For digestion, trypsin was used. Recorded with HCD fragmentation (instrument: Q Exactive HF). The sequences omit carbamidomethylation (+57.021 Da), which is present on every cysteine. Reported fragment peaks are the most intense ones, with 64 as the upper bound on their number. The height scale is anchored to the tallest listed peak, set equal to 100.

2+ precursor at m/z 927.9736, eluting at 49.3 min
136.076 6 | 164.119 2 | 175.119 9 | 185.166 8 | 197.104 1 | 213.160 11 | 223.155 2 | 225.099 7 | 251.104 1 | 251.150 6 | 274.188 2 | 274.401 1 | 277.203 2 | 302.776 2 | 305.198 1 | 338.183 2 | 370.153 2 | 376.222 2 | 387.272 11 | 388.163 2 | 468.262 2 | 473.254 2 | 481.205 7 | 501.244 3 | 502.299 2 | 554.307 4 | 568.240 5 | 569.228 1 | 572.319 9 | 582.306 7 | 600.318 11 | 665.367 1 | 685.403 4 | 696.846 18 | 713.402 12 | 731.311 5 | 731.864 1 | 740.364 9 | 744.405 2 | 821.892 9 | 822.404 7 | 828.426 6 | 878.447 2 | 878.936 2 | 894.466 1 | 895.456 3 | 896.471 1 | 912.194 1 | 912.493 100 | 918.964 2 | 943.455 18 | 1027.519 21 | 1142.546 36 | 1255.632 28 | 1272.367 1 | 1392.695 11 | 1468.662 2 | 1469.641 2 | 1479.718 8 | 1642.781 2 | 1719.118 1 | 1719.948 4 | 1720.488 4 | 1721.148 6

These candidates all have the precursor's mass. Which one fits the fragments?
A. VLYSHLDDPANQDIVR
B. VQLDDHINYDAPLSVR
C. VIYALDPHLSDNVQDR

VLYSHLDDPANQDIVR, candidate A. The b and y ion matches total 23 for A, 3 for B and 8 for C.

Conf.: almost certain, 99%
Assignments: 912.493 = y8+ | 1142.546 = y10+ | 1255.632 = y11+ | 1027.519 = y9+ | 943.455 = b8+ | 696.846 = y12++ | 713.402 = b6+ | 387.272 = y3+ | 600.318 = b5+ | 1392.695 = y12+ | 213.160 = b2+ | 821.892 = y14++ | 175.119 = y1+ | 572.319 = a5+ | 740.364 = y13++ | 1479.718 = y13+ | 185.166 = a2+ | 582.306 = b5-H2O+ | 225.099 = internal SH | 481.205 = internal HLDD | 828.426 = b7+ | 136.076 = imm Y | 251.150 = internal HL | 685.403 = a6+ | 501.244 = internal LYSH | 895.456 = y8-NH3+ | 388.163 = internal YSH | 338.183 = internal SHL | 223.155 = internal HL-CO | 1642.781 = y14+ | 918.964 = p-H2O++ | 1468.662 = b13+ | 274.188 = y2+ | 376.222 = b3+ | 370.153 = internal YSH-H2O | 744.405 = y6+ | 878.447 = y15++ | 502.299 = y4+ | 197.104 = internal SH-CO | 251.104 = internal YS